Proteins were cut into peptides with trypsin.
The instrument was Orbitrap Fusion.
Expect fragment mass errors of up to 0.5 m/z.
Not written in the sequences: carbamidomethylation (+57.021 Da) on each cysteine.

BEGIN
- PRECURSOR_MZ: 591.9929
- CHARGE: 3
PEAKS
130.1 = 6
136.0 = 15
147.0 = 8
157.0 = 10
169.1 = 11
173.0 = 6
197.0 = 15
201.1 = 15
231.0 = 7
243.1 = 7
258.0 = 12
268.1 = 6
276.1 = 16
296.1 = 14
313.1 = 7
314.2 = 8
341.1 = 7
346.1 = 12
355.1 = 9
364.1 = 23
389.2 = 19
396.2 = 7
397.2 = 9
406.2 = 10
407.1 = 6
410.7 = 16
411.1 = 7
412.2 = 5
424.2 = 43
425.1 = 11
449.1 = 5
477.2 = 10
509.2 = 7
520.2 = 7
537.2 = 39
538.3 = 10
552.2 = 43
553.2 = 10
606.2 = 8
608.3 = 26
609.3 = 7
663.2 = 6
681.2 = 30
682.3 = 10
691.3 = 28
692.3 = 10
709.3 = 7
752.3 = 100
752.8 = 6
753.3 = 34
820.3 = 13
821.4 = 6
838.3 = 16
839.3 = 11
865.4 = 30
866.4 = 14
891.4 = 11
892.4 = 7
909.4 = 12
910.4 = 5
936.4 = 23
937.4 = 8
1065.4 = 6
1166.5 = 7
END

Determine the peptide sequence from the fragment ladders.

For the precursor at m/z 591.9929 in charge state 3+, the neutral mass is 1772.957 Da.

With water plus a proton (19.018) as the starting point, the y ladder from the C-terminus reads:
y1 147.0: +128.0 = K/Q
y2 276.1: +129.1 = E
y3 389.2: +113.1 = L/I
y4 552.2: +163.0 = Y
y5 681.2: +129.0 = E
y6 752.3: +71.1 = A
y7 865.4: +113.1 = L/I
y8 936.4: +71.0 = A
y9 1065.4: +129.0 = E
y10 1166.5: +101.1 = T
Step from the final y ion to the whole peptide (MH+): 607.5 = an unresolved gap

b series, N-terminal end first, starting from the mass of a proton (1.007):
b2 197.0: +196.0 = perhaps P + V (order unknown)
b3 296.1: +99.1 = V
b4 424.2: +128.1 = K/Q
b5 537.2: +113.0 = L/I
b6 608.3: +71.1 = A
b7 709.3: +101.0 = T
b8 838.3: +129.0 = E
b9 909.4: +71.1 = A

From these steps alone: [196.0 Da]V(K/Q)LATEALAEYLE(K/Q). L stands for leucine or isoleucine, which have the same mass.

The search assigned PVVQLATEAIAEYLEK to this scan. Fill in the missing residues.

The gap of 196.0 is PV, calculated 196.121.
Whole peptide: calculated 1772.956 Da, measured 1772.957.

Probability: 0.99
Fragment annotation:
mz,ion
136.0,immonium Y
147.0,y1
169.1,a2
197.0,b2
258.0,y2-H2O
268.1,a3
276.1,y2
296.1,b3
341.1,y5++
355.1,b7++
389.2,y3
396.2,a4
406.2,b4-H2O
410.7,b8-H2O++
424.2,b4
425.1,b4 isotope
520.2,b5-NH3
537.2,b5
538.3,b5 isotope
552.2,y4
553.2,y4 isotope
608.3,b6
609.3,b6 isotope
663.2,y5-H2O
681.2,y5
682.3,y5 isotope
691.3,b7-H2O
709.3,b7
752.3,y6
838.3,b8
865.4,y7
866.4,y7 isotope
891.4,b9-H2O
892.4,b9-H2O isotope
909.4,b9
910.4,b9 isotope
936.4,y8
937.4,y8 isotope
1065.4,y9
1166.5,y10